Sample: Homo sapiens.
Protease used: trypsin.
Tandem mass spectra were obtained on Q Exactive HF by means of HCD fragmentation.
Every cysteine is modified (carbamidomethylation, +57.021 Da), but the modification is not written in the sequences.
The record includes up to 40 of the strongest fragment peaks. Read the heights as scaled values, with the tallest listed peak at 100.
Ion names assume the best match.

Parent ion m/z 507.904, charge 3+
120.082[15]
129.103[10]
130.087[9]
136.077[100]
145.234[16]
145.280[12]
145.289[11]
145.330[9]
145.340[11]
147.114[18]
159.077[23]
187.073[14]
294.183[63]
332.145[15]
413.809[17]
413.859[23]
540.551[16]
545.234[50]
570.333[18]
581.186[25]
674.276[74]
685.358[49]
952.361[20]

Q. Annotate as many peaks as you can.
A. 120.082 -> imm F, 129.103 -> y1-18, 130.087 -> y1-17, 136.077 -> imm Y, 147.114 -> y1, 159.077 -> b2, 294.183 -> y2, 545.234 -> b5, 570.333 -> y4, 674.276 -> b6, 685.358 -> y5, 952.361 -> b8

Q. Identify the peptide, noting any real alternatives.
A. GTRDDEYDYLFK
Assignment confidence: 99%

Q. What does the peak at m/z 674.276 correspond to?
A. What appears at m/z 674.276 is b6, namely the first 6 residues (GTRDDE), charge 1+.